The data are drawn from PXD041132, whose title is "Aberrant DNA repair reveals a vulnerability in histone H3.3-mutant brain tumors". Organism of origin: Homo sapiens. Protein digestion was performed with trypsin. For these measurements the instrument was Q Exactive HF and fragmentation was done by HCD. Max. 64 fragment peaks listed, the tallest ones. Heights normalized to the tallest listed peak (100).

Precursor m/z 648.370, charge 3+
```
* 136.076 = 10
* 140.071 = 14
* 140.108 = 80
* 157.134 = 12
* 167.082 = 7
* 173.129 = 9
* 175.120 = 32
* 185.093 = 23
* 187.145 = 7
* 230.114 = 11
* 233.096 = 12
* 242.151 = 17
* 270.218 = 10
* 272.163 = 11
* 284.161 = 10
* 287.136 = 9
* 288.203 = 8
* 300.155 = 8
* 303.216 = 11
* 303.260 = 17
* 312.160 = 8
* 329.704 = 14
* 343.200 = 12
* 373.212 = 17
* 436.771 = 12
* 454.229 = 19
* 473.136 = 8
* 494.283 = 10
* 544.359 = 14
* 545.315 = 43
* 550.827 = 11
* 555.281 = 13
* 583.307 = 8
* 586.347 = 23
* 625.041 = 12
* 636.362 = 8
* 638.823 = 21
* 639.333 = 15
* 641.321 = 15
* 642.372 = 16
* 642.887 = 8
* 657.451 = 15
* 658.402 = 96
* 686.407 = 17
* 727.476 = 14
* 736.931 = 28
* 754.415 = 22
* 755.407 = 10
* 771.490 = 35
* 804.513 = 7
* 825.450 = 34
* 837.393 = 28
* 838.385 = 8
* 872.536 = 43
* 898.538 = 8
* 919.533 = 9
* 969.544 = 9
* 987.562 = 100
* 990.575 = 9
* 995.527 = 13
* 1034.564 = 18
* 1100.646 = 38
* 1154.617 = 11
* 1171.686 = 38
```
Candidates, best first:
1. QTGK[Propionyl]TSIAIDTIINQKR	probable, 90%
Mods: propionylation on K4
Formula: C83H147N25O28
Matched intensity: 63%
Bond coverage: 14 of 16
Protein match: ATP synthase F(1) complex subunit alpha, mitochondrial (ATP5F1A, P25705)
Measured neutral mass: 1942.088 Da
Order taken from the database: Q1-T2, N14-Q15
Interpreted peaks:
- y8, 987.56
- y5, 658.40
- y7, 872.54
- y4, 545.32
- y10, 1171.69
- y9, 1100.65
- y6, 771.49
- b8-H2O, 825.45
- y1, 175.12
- y13 2+, 736.93
- y10 2+, 586.35
- b7-H2O, 754.42
- b4-NH3, 454.23
- y12 2+, 686.41
- int K[Propionyl]TS, 373.21
- int GK[Propionyl], 242.15
- precursor-H2O 3+, 642.37
- b6-H2O, 641.32
- y5 2+, 329.70
- b5-NH3, 555.28
- int TGK[Propionyl], 343.20
- y7 2+, 436.77
- y9 2+, 550.83
- y2, 303.22
- int SIA, 272.16
- b11-H2O, 1154.62
- b2, 230.11
- y8 2+, 494.28
- b3, 287.14
- y8-H2O, 969.54
- int AID, 300.16
- y11 2+, 642.89